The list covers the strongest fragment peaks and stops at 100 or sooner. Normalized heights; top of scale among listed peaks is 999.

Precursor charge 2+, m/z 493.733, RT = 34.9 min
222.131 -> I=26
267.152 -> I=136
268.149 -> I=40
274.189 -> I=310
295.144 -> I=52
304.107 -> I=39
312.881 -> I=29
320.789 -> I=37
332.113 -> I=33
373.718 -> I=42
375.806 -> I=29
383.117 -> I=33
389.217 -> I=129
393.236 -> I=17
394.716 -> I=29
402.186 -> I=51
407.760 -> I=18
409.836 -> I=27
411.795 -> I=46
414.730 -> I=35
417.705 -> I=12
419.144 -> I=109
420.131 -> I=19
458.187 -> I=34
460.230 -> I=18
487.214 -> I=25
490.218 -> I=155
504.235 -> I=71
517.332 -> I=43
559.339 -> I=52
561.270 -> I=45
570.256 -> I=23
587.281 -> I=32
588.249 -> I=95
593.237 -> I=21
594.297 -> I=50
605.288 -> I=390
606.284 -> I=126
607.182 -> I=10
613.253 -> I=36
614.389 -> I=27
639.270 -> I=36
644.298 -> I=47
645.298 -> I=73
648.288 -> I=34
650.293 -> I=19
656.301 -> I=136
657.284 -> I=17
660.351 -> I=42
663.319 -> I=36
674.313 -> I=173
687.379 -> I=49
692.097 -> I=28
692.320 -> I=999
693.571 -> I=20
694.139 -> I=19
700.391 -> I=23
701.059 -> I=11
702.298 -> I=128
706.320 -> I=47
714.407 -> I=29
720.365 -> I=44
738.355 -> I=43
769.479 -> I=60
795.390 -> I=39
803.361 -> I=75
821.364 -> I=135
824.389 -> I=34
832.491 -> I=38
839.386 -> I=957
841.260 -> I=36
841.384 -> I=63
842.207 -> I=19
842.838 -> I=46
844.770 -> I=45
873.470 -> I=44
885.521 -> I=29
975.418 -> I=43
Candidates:
- FFSTDDVR (near certain, 99%)
Molecular formula: C44H63N11O15
Theoretical neutral mass: 985.4505 Da
Backbone bonds with an ion: 6 of 7
Residues whose order the peaks leave open: V7-R8
Annotated peaks: y2 (274.189), y3 (389.217), y4 (504.235), y5 (605.288), y6 (692.320), y7 (839.386), b2 (295.144), y4-NH3 (487.214), y5-H2O (587.281), y6-H2O (674.313), y7-H2O (821.364), a2 (267.152)

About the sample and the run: The peptides result from digestion with trypsin. Spectra were acquired on timsTOF Pro.